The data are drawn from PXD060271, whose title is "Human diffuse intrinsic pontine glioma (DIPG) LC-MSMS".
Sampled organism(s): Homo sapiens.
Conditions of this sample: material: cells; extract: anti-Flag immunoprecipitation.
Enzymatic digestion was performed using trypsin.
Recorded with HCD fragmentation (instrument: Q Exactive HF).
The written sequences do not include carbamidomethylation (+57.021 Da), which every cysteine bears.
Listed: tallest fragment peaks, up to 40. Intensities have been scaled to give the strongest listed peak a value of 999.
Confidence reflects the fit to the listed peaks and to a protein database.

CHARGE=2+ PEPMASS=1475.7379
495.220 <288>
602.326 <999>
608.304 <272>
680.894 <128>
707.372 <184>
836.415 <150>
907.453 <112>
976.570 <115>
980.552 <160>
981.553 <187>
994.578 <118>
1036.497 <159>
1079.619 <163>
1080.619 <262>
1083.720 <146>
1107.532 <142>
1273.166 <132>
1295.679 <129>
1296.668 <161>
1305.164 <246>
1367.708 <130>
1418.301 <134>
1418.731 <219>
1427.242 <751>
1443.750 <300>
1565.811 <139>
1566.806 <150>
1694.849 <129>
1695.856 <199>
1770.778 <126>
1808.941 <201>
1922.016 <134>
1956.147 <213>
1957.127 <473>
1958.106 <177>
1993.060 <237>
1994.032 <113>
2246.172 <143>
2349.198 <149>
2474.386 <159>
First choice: no reliable match
Observed mass: 2949.461 Da